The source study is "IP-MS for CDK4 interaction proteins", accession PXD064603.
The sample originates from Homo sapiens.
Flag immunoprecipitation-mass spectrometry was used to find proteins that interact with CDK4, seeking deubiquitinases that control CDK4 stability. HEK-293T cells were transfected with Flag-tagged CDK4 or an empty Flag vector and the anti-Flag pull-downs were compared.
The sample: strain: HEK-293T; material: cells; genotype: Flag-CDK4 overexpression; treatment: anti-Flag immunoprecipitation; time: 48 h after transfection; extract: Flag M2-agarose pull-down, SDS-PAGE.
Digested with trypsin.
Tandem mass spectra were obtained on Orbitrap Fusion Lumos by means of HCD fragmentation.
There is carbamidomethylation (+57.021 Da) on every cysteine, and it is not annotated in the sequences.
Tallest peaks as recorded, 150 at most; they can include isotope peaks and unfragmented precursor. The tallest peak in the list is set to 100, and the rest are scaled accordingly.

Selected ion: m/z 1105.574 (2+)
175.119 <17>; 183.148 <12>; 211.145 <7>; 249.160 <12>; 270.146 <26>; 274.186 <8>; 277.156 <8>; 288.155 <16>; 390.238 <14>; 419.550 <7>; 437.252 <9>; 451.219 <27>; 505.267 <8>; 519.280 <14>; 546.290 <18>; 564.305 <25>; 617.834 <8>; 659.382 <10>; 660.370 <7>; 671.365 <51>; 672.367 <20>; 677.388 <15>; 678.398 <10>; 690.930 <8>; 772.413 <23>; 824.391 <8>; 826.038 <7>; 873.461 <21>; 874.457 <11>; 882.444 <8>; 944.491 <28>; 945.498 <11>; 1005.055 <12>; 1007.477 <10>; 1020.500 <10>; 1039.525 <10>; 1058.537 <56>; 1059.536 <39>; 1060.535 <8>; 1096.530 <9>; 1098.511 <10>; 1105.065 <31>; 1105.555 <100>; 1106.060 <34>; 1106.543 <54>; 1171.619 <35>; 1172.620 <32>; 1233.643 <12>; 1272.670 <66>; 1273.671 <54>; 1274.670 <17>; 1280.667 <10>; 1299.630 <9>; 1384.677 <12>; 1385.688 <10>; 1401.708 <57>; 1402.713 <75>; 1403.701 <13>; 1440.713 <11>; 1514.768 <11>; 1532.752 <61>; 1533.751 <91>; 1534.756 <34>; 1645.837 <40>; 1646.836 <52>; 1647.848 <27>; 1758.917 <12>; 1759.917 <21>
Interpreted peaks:
175.119,y1
274.186,y2
437.252,y3
671.365,y5
772.413,y6
873.461,y7
944.491,y8
1058.537,y9
1171.619,y10
1272.670,y11
1401.708,y12
1532.752,y13
1645.837,y14
1758.917,y15
288.155,b3
451.219,b4
564.305,b5
677.388,b6
1384.677,y12-NH3
270.146,b3-H2O
546.290,b5-H2O
659.382,b6-H2O
1020.500,b9-H2O
1105.065,precursor++
249.160,internal LY-CO
277.156,internal LY
390.238,internal LYL
672.367,y5 M+1
678.398,b6 M+1
874.457,y7 M+1
945.498,y8 M+1
1059.536,y9 M+1
1060.535,y9 M+2
1172.620,y10 M+1
1273.671,y11 M+1
1274.670,y11 M+2
1385.688,y12-NH3 M+1
1402.713,y12 M+1
1533.751,y13 M+1
1534.756,y13 M+2
1646.836,y14 M+1
1647.848,y14 M+2
1759.917,y15 M+1
First choice: SSLYLLMETLNATTPHYVR as its M+1 isotope
P(correct): 0.90
Also possible: none
Mods: none
Theoretical neutral mass: 2208.1249 Da
Intensity explained: 75%
Backbone bonds with an ion: 15 of 18
Observed mass: 2209.133 Da (M+1 peak)
Order not shown by the fragments: S1-L3, P15-H16